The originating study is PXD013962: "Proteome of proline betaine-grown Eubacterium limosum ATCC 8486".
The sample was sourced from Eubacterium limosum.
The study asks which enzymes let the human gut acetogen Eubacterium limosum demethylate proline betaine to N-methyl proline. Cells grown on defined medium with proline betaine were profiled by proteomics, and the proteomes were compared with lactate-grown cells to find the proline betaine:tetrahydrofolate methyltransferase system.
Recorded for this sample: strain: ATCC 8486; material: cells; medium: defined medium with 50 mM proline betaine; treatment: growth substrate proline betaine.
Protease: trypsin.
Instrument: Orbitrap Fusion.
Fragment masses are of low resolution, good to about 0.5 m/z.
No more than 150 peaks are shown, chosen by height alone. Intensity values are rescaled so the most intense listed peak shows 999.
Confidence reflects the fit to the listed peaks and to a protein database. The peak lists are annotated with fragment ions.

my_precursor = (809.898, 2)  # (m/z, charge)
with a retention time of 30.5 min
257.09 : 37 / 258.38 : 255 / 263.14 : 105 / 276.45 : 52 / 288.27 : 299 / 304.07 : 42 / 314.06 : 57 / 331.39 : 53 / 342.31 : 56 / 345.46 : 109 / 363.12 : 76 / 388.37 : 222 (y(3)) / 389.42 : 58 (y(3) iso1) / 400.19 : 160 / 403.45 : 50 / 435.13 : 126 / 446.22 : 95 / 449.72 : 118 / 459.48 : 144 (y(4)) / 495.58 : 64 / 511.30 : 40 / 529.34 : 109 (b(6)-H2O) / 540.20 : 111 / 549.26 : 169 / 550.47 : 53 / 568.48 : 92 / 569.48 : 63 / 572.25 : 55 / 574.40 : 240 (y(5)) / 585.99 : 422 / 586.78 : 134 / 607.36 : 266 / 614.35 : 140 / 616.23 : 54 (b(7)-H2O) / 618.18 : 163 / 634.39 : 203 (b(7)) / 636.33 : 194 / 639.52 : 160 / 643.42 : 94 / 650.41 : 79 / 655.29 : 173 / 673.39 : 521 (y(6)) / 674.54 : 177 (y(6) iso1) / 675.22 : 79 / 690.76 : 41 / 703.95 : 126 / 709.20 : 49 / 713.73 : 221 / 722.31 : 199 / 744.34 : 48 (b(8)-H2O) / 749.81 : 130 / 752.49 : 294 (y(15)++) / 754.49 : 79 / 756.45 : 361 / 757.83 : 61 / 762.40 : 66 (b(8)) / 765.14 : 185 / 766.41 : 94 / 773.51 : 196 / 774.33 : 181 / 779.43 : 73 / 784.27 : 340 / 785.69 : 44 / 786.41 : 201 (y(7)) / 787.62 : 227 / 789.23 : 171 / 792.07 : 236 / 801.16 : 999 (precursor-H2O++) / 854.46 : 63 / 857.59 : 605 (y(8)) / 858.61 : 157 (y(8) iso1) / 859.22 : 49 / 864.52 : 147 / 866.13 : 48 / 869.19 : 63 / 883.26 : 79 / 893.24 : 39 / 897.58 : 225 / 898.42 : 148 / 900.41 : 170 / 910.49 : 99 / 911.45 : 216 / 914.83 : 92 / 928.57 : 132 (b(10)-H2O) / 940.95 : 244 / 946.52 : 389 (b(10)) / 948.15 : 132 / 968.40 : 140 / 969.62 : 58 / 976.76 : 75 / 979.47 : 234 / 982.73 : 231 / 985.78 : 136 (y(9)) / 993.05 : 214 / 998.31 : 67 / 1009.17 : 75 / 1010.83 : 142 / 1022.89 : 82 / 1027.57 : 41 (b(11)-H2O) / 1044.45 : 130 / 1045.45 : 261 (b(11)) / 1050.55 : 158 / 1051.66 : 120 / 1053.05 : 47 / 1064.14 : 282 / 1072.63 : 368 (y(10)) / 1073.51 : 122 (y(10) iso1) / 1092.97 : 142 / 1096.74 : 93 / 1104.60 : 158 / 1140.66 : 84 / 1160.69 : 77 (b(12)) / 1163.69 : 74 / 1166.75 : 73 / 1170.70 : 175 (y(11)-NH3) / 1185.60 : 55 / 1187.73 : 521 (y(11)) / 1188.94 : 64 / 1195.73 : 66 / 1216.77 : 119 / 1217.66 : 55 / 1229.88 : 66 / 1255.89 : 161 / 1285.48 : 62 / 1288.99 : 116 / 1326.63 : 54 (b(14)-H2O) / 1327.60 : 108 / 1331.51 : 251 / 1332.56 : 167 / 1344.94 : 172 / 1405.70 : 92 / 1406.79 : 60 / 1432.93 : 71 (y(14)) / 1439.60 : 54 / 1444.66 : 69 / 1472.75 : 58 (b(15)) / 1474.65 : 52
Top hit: N(deam)AGSTDSQAIVDALQK 98%
Formula: C66H111N19O28 | Backbone bonds with an ion: 12 of 15 | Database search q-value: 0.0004